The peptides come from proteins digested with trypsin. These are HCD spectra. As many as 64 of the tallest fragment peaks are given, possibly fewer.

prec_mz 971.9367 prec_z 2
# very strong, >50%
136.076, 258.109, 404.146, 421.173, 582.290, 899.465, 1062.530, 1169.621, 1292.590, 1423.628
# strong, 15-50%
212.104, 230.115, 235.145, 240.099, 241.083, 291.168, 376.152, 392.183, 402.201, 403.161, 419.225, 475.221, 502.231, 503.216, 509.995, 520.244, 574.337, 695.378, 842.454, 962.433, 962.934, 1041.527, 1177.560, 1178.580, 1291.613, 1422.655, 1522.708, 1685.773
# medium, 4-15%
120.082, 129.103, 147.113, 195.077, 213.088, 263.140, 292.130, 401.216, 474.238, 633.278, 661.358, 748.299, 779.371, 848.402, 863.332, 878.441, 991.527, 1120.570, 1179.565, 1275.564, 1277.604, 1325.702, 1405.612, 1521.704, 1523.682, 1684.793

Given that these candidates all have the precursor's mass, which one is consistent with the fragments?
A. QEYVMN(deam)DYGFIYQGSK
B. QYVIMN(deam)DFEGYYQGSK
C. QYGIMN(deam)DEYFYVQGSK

A, which is QEYVMN(deam)DYGFIYQGSK.

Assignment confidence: 99%
Annotation:
imm(F): 120.082
y1-H2O: 129.103
imm(Y): 136.076
y1: 147.113
a2: 230.115
YV-CO internal: 235.145
b2-H2O: 240.099
b2-NH3: 241.083
b2: 258.109
YV internal: 263.140
y3: 291.168
YQ internal: 292.130
EYV internal: 392.183
y4-H2O: 401.216
y4-NH3: 402.201
b3-H2O: 403.161
b3-NH3: 404.146
y4: 419.225
b3: 421.173
b4-H2O: 502.231
b4-NH3: 503.216
b4: 520.244
y5: 582.290
b5-H2O: 633.278
y6: 695.378
b6-H2O: 748.299
y7: 842.454
b7-H2O: 863.332
y8: 899.465
precursor-H2O^2: 962.934
y9: 1062.530
y10: 1177.560
y11-NH3: 1275.564
y11: 1292.590
y12-H2O: 1405.612
y12: 1423.628
y13: 1522.708
y14: 1685.773